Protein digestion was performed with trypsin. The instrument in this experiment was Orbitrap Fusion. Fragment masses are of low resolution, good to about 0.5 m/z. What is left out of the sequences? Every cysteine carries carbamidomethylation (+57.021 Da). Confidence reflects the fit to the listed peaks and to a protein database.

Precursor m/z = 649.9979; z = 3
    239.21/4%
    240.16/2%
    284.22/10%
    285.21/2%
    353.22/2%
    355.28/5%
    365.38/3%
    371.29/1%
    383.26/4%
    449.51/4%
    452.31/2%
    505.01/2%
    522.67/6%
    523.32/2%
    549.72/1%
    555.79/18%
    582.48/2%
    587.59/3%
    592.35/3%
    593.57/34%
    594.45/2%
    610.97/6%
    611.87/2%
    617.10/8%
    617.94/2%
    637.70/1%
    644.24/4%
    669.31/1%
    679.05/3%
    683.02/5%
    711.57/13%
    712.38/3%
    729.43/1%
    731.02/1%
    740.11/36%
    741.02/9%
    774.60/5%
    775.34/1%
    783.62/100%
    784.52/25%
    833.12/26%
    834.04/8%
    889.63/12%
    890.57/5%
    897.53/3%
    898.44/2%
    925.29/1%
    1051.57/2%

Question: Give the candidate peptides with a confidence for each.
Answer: VALVSGGGSGHEPAHGGFVGR
Match confidence: 99%

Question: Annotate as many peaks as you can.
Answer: b(3)+ at 284.22, a(4)+ at 355.28, b(4)+ at 383.26, b(5)-H2O+ at 452.31, y(17)+++ at 522.67, y(18)+++ at 555.79, y(6)+ at 592.35, y(19)+++ at 593.57, y(20)+++ at 617.10, precursor-H2O+++ at 644.24, b(15)++ at 679.05, y(14)++ at 683.02, y(15)++ at 711.57, y(16)++ at 740.11, y(17)++ at 783.62, y(18)++ at 833.12, y(19)++ at 889.63, y(9)+ at 897.53, y(9)+ 13C at 898.44, b(12)+ at 1051.57